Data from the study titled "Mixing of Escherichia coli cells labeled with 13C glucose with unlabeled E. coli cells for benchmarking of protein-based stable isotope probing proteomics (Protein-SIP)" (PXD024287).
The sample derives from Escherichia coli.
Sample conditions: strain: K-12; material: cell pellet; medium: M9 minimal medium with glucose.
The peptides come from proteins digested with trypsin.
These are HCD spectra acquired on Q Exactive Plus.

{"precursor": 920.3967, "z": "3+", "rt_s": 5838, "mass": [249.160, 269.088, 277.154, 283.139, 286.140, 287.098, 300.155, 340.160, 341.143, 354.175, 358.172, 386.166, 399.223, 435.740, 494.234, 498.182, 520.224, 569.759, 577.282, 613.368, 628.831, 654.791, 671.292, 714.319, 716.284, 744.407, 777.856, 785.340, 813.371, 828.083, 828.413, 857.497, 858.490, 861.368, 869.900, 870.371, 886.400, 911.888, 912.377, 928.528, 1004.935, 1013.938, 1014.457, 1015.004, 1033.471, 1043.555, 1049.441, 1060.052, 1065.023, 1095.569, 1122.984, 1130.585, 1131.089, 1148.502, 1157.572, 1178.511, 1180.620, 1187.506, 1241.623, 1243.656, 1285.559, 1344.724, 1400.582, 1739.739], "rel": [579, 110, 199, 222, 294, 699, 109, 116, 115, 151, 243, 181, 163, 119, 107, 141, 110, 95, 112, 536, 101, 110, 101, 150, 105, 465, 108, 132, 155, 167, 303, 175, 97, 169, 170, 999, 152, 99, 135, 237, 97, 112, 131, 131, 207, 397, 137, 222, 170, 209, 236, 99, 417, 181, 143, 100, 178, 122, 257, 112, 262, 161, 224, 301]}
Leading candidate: DGNVEFAWTPNQN(deam)HDFTAGYGFDR (90%); else DGNVEFAWTPN(deam)QNHDFTAGYGFDR (10%)
Localization is not certain.
PTMs: deamidation on N13 | Chemical formula: C123H163N33O41 | Calculated mass: 2758.1684 Da | Error: -0.1 ppm | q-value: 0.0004
Annotated peaks, taking the likeliest candidate: y15²⁺ 870.37, b3 287.10, y15 1739.74, y11 1285.56, a4 358.17, y19²⁺ 1122.98, y12 1400.58, y9 1033.47, y10 1148.50, b4 386.17, y15-H2O²⁺ 861.37, y8 886.40, y6 714.32, b5-NH3 498.18, y18²⁺ 1049.44, y16-NH3²⁺ 912.38, y20²⁺ 1187.51, PNQ internal 340.16, y17²⁺ 1013.94, b3-H2O 269.09, y4 494.23, b7-NH3 716.28, y20-H2O²⁺ 1178.51, y16-H2O²⁺ 911.89, y17-H2O²⁺ 1004.94